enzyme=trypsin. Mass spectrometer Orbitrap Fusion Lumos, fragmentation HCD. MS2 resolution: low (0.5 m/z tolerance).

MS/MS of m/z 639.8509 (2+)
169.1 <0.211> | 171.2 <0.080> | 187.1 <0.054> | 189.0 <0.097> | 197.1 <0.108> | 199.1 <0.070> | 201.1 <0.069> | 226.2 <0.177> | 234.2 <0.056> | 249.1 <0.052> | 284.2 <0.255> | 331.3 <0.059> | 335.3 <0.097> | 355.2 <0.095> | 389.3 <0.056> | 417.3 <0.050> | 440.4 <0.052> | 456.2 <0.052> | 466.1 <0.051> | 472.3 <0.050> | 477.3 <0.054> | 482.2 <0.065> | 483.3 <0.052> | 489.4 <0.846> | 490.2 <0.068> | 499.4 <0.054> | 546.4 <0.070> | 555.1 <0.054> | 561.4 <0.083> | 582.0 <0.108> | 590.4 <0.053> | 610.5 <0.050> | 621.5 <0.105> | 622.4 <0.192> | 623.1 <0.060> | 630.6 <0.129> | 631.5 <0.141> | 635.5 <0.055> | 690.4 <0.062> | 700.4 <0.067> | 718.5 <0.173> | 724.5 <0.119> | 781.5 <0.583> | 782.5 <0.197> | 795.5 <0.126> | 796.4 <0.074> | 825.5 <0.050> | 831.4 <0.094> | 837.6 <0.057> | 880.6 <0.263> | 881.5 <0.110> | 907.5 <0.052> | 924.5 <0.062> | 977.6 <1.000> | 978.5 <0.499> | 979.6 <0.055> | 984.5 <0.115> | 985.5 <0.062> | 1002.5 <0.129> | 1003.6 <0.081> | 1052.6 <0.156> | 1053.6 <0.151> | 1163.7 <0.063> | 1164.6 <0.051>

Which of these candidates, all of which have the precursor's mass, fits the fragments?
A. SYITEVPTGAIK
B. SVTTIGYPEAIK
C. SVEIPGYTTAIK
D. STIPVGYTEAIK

(D)
Matching the b and y ions to the spectrum gives 2 for A, 4 for B, 4 for C and 11 for D.

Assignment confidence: almost certain, 99%
Peak assignments:
b(2)-H2O 171.2
b(2) 189.0
b(3)-H2O 284.2
y(3) 331.3
y(9)++ 489.4
y(5) 561.4
b(7)-H2O 700.4
b(7) 718.5
y(6) 724.5
y(7) 781.5
y(7) isotope 782.5
y(8) 880.6
y(8) isotope 881.5
y(9) 977.6
y(9) isotope 978.5